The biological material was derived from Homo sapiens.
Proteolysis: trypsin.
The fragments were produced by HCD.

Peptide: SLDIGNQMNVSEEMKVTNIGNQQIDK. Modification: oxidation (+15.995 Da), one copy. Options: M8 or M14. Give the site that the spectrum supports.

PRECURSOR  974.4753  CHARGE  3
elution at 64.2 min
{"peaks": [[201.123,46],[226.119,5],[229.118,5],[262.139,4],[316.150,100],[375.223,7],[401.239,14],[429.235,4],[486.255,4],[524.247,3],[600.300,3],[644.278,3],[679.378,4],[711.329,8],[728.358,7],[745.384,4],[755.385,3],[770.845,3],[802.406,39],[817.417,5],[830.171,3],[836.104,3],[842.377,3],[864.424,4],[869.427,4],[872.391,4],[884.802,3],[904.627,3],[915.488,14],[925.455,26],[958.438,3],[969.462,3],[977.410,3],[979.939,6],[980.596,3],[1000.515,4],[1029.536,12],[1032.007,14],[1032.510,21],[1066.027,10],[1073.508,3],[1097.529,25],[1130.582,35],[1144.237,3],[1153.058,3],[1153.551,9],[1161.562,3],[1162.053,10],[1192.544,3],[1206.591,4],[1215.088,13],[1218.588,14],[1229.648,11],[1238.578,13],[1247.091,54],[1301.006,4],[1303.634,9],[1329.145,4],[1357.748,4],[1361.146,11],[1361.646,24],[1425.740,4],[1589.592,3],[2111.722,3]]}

M14 fits y14(2+) at 817.417, y16(2+) at 925.455 and y18(2+) at 1032.007; the alternative, M8, fails to. M14 carries the modification: SLDIGNQMNVSEEM[Oxidation]KVTNIGNQQIDK.

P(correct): 0.99
Annotated peaks: b2 (201.123) | int. LD (229.118) | y2 (262.139) | b3 (316.150) | y3 (375.223) | a4 (401.239) | b4 (429.235) | b5 (486.255) | b6 (600.300) | y12(2+) (679.378) | b7-NH3 (711.329) | b7 (728.358) | y6 (745.384) | y7 (802.406) | y14(2+) (817.417) | b8-NH3 (842.377) | y23(3+) (869.427) | y8 (915.488) | y16(2+) (925.455) | y9 (1029.536) | y18(2+) (1032.007) | y18(2+)+i (1032.510) | y19(2+) (1097.529) | y10 (1130.582) | y20-NH3(2+) (1153.058) | y20(2+) (1161.562) | y22-CH4SO(2+) (1215.088) | y21(2+) (1218.588) | y11 (1229.648) | y22-NH3(2+) (1238.578) | y22(2+) (1247.091) | y23(2+) (1303.634) | y24-CH4SO(2+) (1329.145) | y12 (1357.748) | y24(2+) (1361.146) | y24(2+)+i (1361.646)